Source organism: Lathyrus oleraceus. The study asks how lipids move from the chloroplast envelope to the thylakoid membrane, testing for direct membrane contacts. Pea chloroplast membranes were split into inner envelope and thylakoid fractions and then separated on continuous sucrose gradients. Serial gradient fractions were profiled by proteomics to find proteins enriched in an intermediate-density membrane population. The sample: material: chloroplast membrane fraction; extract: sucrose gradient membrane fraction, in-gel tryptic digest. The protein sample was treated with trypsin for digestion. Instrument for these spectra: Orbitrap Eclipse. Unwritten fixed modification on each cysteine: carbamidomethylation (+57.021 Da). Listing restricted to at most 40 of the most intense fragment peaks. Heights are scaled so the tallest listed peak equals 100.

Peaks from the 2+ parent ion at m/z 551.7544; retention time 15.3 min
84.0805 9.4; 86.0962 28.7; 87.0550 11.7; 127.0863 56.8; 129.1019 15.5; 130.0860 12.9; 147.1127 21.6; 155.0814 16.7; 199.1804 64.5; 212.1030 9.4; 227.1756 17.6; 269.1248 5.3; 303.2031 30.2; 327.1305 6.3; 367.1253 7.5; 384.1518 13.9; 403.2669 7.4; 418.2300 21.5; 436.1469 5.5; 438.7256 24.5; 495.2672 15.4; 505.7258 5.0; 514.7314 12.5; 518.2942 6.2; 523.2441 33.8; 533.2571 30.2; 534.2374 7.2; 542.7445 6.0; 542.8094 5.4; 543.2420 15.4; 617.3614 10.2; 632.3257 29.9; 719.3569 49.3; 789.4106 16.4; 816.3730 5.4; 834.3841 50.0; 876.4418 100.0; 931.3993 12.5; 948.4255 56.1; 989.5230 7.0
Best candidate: GPNDSVDDGVK
Posterior probability: 0.99
Calculated monoisotopic mass: 1101.4938 Da
Precursor error: +0.4 ppm
Bonds covered: 9 of 10
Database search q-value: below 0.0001
Protein: Protein LUTEIN DEFICIENT 5, chloroplastic (KIW84_033458, A0A9D4XWY2)
Location: 68-78
Order not shown by the fragments: G9-V10
Explained peaks: 84.08 -> K-NH3 immonium | 87.06 -> N immonium | 127.09 -> a2 | 129.10 -> y1-H2O | 130.09 -> y1-NH3 | 147.11 -> y1 | 155.08 -> b2 | 212.10 -> int PN | 269.12 -> b3 | 303.20 -> y3 | 327.13 -> int PND | 367.13 -> b4-NH3 | 384.15 -> b4 | 418.23 -> y4 | 514.73 -> y10-NH3^2 | 523.24 -> y10^2 | 533.26 -> y5 | 542.74 -> p-H2O^2 | 543.24 -> p-NH3^2 | 632.33 -> y6 | 719.36 -> y7 | 816.37 -> y8-H2O | 834.38 -> y8 | 931.40 -> y9-NH3 | 948.43 -> y9